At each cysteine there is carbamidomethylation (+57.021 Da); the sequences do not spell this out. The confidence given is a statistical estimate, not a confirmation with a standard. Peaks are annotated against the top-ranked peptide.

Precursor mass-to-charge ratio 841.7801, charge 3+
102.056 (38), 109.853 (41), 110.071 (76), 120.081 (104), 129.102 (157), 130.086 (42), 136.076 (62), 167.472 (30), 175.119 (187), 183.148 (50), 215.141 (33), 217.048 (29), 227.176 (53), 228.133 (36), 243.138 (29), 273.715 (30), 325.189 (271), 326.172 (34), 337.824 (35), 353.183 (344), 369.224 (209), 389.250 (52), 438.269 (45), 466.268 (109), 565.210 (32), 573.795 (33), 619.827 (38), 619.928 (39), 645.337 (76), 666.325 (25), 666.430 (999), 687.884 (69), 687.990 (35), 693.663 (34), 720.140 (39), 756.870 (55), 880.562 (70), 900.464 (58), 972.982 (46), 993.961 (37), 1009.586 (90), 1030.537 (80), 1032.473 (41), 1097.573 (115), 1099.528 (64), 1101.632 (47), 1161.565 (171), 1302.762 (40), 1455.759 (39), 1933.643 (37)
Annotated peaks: 102.06 immonium E, 175.12 y1, 325.19 a4, 353.18 b4, 438.27 a5, 466.27 b5, 645.34 y11++, 972.98 y17++, 1097.57 y10-CH4SO, 1161.57 y10
What it could be:
  [Gln->pyro-Glu]-QGALLLEQDGIIKPWM[Oxidation]GGEISLR	90%
Modifications: cyclisation to pyroglutamate on the N-terminus and oxidation on M16
Source protein: Bifunctional ligase/repressor BirA (birA, P06709)
Species: Escherichia coli
Observed mass: 2522.318 Da
Order not shown by the fragments: Q1-L4, E7-I12, P14-L22

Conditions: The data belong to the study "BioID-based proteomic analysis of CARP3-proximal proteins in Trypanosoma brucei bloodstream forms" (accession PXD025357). Sample: Trypanosoma brucei. Conditions of this sample: material: cells; time: bloodstream form. Digest: trypsin. What were the spectra measured on? Q Exactive. Where isotope peaks gave a fragment's charge, it was converted to its singly charged m/z.